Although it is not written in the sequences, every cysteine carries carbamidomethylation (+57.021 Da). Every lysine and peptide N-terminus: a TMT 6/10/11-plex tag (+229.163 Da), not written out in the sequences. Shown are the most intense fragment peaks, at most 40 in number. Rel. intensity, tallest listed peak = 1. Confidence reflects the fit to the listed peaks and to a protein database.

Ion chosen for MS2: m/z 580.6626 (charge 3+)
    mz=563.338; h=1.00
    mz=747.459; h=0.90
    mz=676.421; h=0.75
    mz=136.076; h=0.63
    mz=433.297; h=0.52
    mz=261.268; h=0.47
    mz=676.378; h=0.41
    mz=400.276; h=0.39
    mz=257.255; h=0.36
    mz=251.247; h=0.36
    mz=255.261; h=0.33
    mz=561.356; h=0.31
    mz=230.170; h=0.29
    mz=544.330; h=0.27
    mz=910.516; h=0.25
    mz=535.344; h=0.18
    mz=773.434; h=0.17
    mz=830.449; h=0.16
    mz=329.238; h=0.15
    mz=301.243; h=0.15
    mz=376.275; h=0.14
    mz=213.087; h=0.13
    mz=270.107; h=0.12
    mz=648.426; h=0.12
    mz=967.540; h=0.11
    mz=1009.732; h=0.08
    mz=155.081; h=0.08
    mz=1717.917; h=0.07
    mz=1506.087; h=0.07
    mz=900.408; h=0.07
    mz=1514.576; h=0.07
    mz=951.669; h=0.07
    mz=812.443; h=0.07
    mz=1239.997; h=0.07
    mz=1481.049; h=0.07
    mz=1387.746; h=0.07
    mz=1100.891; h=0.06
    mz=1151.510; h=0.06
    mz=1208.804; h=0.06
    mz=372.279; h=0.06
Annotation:
  376.275 y1
  433.297 y2
  561.356 y3
  676.378 y4
  773.434 y5
  830.449 y6
  329.238 b1
  400.276 b2
  563.338 b3
  676.421 b4
  747.459 b5
  910.516 b6
  967.540 b7
  544.330 y3-NH3
  812.443 y6-H2O
  301.243 a1
  372.279 a2
  535.344 a3
  648.426 a4
  155.081 int(GP)
  213.087 int(PD)
  270.107 int(GPD)
  136.076 Y immonium
  230.170 whole tag
Candidate sequences:
* VAYIAYGPDQGK - 99%
PTMs: only the fixed ones
Elemental formula: C75[13C]8H128N16[15N]2O22
Monoisotopic mass: 1738.9660 Da
Error: +0.0 ppm
Matched intensity: 76%
Bonds covered: 11 of 11
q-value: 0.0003
Order not shown by the fragments: none

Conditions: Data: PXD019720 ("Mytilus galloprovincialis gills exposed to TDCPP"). The sample under study is from Mytilus galloprovincialis. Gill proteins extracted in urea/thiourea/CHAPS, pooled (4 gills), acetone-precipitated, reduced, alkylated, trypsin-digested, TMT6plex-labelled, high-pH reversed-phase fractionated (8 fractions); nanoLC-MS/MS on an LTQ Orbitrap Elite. Sample details: run type: fraction series; material: gills; mixed conditions: control, solvent control (acetone) and TDCPP 10 µg/L at 7 and 28 days; extract: high pH reversed-phase peptide fraction; fraction: fraction 5. Enzyme: trypsin. The experiment used LTQ Orbitrap Elite as its mass spectrometer.